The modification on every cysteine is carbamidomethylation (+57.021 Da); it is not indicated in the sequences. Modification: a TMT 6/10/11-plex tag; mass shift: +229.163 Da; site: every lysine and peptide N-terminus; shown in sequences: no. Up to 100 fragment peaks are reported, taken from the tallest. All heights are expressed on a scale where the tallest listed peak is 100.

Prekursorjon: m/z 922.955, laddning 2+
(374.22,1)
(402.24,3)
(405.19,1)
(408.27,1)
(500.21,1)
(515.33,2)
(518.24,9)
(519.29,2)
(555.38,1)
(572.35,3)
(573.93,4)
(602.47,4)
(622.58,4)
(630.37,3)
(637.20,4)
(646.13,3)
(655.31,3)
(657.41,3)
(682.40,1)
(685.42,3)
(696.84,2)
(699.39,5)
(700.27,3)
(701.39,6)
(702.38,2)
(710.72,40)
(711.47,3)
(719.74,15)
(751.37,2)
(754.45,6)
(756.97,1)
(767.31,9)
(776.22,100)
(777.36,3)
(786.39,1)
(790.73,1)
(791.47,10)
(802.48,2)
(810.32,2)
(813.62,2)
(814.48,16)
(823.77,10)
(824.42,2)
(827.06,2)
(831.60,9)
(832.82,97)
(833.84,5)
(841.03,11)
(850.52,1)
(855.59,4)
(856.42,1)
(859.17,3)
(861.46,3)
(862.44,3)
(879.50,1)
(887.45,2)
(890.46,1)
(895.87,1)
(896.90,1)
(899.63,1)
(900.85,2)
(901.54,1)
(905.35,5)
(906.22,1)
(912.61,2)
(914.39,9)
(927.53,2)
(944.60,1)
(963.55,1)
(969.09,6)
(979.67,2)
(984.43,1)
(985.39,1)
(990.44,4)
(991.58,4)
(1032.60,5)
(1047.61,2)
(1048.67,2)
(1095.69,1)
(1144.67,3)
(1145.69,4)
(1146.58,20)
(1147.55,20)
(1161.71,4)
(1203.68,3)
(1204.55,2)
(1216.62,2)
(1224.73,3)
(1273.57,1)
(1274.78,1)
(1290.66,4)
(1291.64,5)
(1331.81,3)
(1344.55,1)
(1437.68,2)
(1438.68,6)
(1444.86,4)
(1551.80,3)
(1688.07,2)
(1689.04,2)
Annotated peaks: 602.47 (a4) | 630.37 (b4) | 699.39 (y6) | 701.39 (b5) | 702.38 (b5 iso1) | 855.59 (y8) | 856.42 (y8 iso1) | 861.46 (b6) | 990.44 (b7) | 1047.61 (b8) | 1048.67 (b8 iso1) | 1144.67 (y10) | 1146.58 (b9) | 1203.68 (b10) | 1204.55 (b10 iso1) | 1290.66 (b11) | 1437.68 (b12)
Possible identities:
1. SGQQACEGVGSFLLY (confidence 0.90)
Elemental formula: C78[13C]4H126N19[15N]O26S; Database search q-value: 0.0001; From protein: Prolow-density lipoprotein receptor-related protein 1 (Lrp1, G3V928); Neutral mass: 1843.895 Da

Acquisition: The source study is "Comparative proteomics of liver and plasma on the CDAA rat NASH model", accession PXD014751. Taxon: Rattus norvegicus. Recorded for this sample: strain: Han Wistar (RjHan:WI); time: 12 weeks on diet; diet: CDAA and CSAA animals mixed in one TMT plex. The peptides come from proteins digested with trypsin. The mass spectrometer used was Orbitrap Fusion Lumos, with CID as the fragmentation method. The fragment scans are low resolution (about ±0.5 m/z).